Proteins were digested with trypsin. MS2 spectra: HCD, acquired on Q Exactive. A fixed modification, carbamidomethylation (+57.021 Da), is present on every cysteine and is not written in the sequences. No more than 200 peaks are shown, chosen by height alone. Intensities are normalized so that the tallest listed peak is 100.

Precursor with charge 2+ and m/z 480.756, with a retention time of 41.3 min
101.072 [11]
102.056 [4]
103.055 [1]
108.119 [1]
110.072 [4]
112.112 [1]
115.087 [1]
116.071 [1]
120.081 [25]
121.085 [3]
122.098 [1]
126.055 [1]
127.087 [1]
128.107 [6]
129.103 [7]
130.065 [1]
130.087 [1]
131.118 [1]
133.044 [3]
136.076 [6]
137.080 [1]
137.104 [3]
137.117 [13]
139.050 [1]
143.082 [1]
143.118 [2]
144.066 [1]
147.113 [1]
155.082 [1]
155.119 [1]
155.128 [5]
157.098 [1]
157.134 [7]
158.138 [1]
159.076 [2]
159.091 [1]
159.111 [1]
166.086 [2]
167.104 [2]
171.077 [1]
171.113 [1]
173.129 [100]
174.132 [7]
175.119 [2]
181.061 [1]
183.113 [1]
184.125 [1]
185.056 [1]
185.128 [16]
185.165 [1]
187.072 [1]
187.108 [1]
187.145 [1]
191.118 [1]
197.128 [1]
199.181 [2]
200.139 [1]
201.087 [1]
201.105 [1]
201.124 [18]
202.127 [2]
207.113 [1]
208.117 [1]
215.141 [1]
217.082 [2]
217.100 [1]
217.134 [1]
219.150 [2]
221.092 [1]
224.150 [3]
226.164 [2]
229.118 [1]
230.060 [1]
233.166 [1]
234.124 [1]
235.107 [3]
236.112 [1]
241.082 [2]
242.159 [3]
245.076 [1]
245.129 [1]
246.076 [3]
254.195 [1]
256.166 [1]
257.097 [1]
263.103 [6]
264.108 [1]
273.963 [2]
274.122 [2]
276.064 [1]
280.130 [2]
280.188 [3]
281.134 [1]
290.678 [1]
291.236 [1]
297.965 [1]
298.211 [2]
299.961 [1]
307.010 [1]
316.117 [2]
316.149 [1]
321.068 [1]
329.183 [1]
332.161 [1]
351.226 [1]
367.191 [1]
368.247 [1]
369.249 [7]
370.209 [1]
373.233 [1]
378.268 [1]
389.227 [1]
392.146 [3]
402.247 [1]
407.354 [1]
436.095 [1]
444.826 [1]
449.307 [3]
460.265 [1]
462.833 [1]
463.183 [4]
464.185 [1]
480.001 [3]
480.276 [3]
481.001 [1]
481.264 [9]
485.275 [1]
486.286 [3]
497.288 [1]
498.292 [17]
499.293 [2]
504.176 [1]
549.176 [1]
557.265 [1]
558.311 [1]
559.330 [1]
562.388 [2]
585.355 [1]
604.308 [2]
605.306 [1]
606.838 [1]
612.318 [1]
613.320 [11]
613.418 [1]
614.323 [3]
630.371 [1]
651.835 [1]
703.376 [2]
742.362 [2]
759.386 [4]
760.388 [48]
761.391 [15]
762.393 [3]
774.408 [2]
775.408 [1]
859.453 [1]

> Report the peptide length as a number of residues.
Residues: 8.

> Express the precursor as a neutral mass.
959.497 Da = 2 × (m/z − 1.00728).

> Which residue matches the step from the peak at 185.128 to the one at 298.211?
The gap comes to 113.083. The residue that fits is leucine or isoleucine (L/I), residue mass 113.084.

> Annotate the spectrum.
y1 +R[Label:13C(6)15N(4)] (185.128); y2 +I (298.211); y3 +A (369.249); y4 +E (498.292); y5 +D (613.320); y6 +F (760.388); y7 +V (859.453); b2 +TV (201.124); b2-18 (183.113); a2 (173.129); EA internal (201.087); DE-28 internal (217.082); FD-28 internal (235.107); DE internal (245.076); FD internal (263.103); DEA internal (316.117); FDE internal (392.146); FDEA internal (463.183); immonium E (102.056); immonium F (120.081); immonium F iso1 (121.085); a2 iso1 (174.132); b2 iso1 (202.127); FD-28 internal iso1 (236.112); FD internal iso1 (264.108); FDEA internal iso1 (464.185); y4 iso1 (499.293); y5 iso1 (614.323); y6 iso1 (761.391); y6 iso2 (762.393)

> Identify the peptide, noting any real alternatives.
TVFDEAIR[Label:13C(6)15N(4)] - high